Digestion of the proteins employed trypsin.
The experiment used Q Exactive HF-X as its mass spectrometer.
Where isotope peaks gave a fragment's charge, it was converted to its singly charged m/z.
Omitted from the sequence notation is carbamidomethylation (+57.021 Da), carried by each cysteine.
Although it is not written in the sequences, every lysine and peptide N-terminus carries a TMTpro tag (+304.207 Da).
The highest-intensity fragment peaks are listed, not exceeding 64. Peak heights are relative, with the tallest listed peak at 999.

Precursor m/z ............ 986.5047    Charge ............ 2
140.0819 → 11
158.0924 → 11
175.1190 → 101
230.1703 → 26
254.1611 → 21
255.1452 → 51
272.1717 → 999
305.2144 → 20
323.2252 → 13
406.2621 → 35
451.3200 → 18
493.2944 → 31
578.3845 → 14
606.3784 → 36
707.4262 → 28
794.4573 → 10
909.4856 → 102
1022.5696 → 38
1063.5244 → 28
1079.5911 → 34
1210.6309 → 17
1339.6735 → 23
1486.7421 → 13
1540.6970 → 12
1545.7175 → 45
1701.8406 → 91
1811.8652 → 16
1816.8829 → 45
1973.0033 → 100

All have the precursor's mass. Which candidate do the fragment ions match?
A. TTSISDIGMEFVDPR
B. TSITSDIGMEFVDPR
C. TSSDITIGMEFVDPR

B
The counts of b and y ions that match are 12 for A, 14 for B and 11 for C.

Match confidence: confident, 99%
Explained peaks: 175.1190 is y_1, 272.1717 is y_2, 1063.5244 is y_9, 406.2621 is b_1, 493.2944 is b_2, 606.3784 is b_3, 707.4262 is b_4, 794.4573 is b_5, 909.4856 is b_6, 1022.5696 is b_7, 1079.5911 is b_8, 1210.6309 is b_9, 1339.6735 is b_10, 1486.7421 is b_11, 158.0924 is y_1-NH3, 254.1611 is y_2-H2O, 255.1452 is y_2-NH3, 578.3845 is a_3, 305.2144 is cleaved tag